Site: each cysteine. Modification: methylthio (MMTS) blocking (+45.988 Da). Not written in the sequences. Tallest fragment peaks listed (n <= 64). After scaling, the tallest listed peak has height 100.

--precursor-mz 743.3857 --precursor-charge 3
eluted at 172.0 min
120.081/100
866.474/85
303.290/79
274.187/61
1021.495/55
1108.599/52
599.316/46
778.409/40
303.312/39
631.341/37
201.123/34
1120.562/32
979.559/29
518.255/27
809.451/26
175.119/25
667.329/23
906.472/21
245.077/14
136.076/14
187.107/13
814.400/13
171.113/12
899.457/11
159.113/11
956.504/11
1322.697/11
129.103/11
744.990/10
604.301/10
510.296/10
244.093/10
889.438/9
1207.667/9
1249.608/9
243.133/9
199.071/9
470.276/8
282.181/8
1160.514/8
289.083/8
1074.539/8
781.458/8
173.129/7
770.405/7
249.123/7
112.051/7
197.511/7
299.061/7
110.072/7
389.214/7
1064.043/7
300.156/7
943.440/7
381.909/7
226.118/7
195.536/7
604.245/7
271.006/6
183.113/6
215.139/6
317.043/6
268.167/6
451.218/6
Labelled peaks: 175.119 -> y1 | 274.187 -> y2 | 389.214 -> y3 | 518.255 -> y4 | 631.341 -> y5 | 778.409 -> y6 | 906.472 -> y7 | 1021.495 -> y8 | 1120.562 -> y9 | 1249.608 -> y10 | 470.276 -> b4 | 599.316 -> b5 | 809.451 -> b7 | 866.474 -> b8 | 979.559 -> b9 | 1108.599 -> b10 | 1207.667 -> b11 | 1322.697 -> b12 | 889.438 -> y7-NH3 | 781.458 -> a7 | 171.113 -> int. LG | 215.139 -> int. LE-CO | 243.133 -> int. LE | 244.093 -> int. DQ | 245.077 -> int. ED | 268.167 -> int. PLG | 300.156 -> int. GLE | 510.296 -> int. PLGLE | 120.081 -> imm F
Likeliest peptide: RLAEEPLGLEVDQFLEDVR, 90%
Molecular formula: C98H158N26O33
Theoretical neutral mass: 2227.1485 Da
Mass error: -5.9 ppm
Matched intensity: 64%
Cleavages seen: 14 of 18
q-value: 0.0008
Protein match: Ribosome biogenesis protein NOP53 (Nop53, Q8BK35)
Residues: 50-68
Order not shown by the fragments: R1-E4, P6-L7

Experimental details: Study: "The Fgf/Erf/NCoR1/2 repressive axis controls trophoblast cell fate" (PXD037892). Sample: Mus musculus. The peptides result from digestion with trypsin. How were the ions fragmented? By HCD.